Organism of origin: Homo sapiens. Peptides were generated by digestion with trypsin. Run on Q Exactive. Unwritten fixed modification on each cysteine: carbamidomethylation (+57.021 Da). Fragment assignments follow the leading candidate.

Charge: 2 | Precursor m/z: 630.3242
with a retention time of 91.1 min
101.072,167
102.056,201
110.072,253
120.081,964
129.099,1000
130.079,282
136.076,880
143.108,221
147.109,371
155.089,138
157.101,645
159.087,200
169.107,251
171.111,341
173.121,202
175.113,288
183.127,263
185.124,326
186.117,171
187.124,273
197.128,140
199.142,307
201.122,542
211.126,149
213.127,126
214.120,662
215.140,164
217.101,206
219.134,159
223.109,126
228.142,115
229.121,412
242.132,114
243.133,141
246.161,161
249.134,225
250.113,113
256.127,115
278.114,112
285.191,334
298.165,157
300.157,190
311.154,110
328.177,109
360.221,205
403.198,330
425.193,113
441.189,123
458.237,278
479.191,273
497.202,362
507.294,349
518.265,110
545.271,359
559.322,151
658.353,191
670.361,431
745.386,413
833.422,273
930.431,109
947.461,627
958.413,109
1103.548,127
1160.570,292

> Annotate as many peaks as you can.
360.22	y(3)
507.29	y(4)
670.36	y(5)
833.42	y(6)
947.46	y(7)
1103.55	y(9)
1160.57	y(10)
214.12	b(3)
930.43	y(7)-NH3
120.08	F immonium
136.08	Y immonium

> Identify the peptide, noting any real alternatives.
VGGVNYYFNVK 99%